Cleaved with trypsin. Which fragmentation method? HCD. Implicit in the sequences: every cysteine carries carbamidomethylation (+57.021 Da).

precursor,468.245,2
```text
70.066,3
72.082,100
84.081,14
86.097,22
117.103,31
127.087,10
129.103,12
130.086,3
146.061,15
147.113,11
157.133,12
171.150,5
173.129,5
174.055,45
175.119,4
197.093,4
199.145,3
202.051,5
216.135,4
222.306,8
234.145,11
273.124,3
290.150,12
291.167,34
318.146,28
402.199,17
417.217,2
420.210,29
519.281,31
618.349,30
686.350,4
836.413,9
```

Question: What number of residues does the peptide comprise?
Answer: Residue count: 8.

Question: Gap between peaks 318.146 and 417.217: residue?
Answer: Peak-to-peak difference 99.071; matches valine (V), residue mass 99.068.

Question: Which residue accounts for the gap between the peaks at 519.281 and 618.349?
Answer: They sit 99.068 apart, and that matches valine (V) (residue mass 99.068).

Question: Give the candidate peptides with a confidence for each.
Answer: VW[Dioxidation]VVEGSK
Assignment confidence: 90%

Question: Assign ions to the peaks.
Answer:
72.082	immonium V
84.081	immonium K-NH3
129.103	y1-H2O
130.086	y1-NH3
147.113	y1
171.150	int(VV-CO)
199.145	int(VV)
216.135	y2-H2O
234.145	y2
290.150	a2
291.167	y3
318.146	b2
402.199	y4-H2O
417.217	b3
420.210	y4
519.281	y5
618.349	y6
836.413	y7